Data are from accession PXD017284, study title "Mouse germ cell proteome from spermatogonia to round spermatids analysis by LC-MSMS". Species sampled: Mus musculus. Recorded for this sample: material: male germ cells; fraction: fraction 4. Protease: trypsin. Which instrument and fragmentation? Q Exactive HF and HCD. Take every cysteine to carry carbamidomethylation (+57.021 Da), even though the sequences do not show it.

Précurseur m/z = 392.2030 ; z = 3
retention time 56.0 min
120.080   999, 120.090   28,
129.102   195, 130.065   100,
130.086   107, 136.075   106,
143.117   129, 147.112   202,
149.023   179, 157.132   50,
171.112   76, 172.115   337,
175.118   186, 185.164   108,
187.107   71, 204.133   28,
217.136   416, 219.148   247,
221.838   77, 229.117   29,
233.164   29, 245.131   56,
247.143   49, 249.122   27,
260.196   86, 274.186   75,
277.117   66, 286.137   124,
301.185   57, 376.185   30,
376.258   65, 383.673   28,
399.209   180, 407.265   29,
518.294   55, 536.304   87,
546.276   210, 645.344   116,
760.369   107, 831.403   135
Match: MIVADVFSHR, 0.99
Modifications: none
Formula: C52H83N15O14S
Theoretical neutral mass: 1173.5965 Da
Error: -7.9 ppm
Bond coverage: 7 of 9
Protein: Ubiquitin carboxyl-terminal hydrolase 11 (Usp11, Q99K46)
Protein positions: 488-497
Neutral mass: 1173.587 Da
Peak labels:
120.080   999 immonium F, 120.090   28 ?,
129.102   195 ?, 130.065   100 ?,
130.086   107 ?, 136.075   106 ?,
143.117   129 int(VA-CO), 147.112   202 ?,
149.023   179 ?, 157.132   50 ?,
171.112   76 int(VA), 172.115   337 ?,
175.118   186 y1, 185.164   108 ?,
187.107   71 ?, 204.133   28 ?,
217.136   416 a2, 219.148   247 int(VF-CO),
221.838   77 ?, 229.117   29 ?,
233.164   29 ?, 245.131   56 b2,
247.143   49 int(VF), 249.122   27 ?,
260.196   86 ?, 274.186   75 ?,
277.117   66 ?, 286.137   124 int(VAD),
301.185   57 ?, 376.185   30 ?,
376.258   65 ?, 383.673   28 ?,
399.209   180 y3, 407.265   29 ?,
518.294   55 ?, 536.304   87 ?,
546.276   210 y4, 645.344   116 y5,
760.369   107 y6, 831.403   135 y7